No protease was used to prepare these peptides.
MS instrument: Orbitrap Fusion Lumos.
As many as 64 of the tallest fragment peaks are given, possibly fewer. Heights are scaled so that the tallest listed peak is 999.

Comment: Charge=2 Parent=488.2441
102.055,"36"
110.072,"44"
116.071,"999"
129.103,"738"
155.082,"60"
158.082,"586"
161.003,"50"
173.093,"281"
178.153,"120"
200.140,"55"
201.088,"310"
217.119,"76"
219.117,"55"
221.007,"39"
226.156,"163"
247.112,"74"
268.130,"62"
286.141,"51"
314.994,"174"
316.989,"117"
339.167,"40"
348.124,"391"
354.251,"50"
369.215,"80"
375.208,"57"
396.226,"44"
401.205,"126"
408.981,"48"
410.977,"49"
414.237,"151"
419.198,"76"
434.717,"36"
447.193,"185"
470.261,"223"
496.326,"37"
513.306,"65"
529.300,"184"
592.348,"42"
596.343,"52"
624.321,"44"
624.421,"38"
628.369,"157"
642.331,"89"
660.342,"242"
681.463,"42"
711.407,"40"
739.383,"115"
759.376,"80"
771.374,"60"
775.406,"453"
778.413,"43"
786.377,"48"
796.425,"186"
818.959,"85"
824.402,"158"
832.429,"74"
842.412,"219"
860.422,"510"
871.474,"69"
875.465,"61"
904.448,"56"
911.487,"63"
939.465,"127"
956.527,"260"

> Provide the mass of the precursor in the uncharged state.
By the relation M = (m/z − 1.00728) × 2, M is 974.474 Da.

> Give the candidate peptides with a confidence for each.
AEM(+15.99)VKPSTP
Chance of being right: 99%

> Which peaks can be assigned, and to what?
y1 at 116.071, y2 at 217.119, y4 at 401.205, y5 at 529.300, y6 at 628.369, y7 at 775.406, y8 at 904.448, b2 at 201.088, b3 at 348.124, b4 at 447.193, b7 at 759.376, b8 at 860.422, y3-H2O at 286.141, y7-CH4SO at 711.407, b8-CH4SO at 796.425, b8-H2O at 842.412, a2 at 173.093, a4 at 419.198, a8 at 832.429, M(+15.99)V-CO internal at 219.117, KP internal at 226.156, M(+15.99)V internal at 247.112, M(+15.99)VK internal at 375.208, KPST internal at 414.237, imm. E at 102.055

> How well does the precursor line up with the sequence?
The deviation from the calculated m/z of 488.2444 is -0.7 ppm.

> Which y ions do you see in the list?
y1, y2, y4, y5, y6, y7 and y8.